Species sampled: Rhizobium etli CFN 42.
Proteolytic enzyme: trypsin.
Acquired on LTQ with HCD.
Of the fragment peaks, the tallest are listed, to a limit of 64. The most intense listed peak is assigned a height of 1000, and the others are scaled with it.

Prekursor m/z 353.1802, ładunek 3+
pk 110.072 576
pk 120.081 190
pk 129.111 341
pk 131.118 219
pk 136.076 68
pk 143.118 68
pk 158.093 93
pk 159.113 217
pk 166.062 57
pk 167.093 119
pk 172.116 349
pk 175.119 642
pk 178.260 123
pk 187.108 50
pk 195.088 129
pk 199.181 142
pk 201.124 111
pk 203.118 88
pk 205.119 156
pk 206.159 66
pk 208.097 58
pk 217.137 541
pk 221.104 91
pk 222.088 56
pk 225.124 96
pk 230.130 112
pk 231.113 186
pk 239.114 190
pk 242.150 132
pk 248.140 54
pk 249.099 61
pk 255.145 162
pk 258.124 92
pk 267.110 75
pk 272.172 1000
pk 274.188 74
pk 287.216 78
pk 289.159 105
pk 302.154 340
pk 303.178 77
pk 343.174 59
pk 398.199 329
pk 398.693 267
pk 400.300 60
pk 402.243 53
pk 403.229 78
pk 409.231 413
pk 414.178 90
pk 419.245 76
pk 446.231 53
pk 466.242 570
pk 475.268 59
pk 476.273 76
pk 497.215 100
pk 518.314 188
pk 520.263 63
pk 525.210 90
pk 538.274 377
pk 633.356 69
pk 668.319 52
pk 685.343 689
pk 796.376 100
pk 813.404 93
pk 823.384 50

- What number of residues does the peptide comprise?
  8 amino acid residues.

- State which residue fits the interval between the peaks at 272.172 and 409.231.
  Subtraction gives 137.059, which matches the residue mass of histidine (H) (137.059).

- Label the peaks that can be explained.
  110.072 is imm(H), 120.081 is imm(F), 158.093 is y1-NH3, 175.119 is y1, 205.119 is y3++, 217.137 is a2, 239.114 is int(EH-CO), 242.150 is int(LQ), 249.099 is int(EH-H2O), 255.145 is y2-NH3, 267.110 is int(EH), 272.172 is y2, 343.174 is y5++, 398.199 is y6-H2O++, 398.693 is y6-NH3++, 409.231 is y3, 414.178 is int(FEH), 520.263 is b4, 538.274 is y4, 668.319 is y5-NH3, 685.343 is y5, 796.376 is y6-NH3, 813.404 is y6

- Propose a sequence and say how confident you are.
  MLQFEHPR (prob. 99%)

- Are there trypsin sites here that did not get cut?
  None.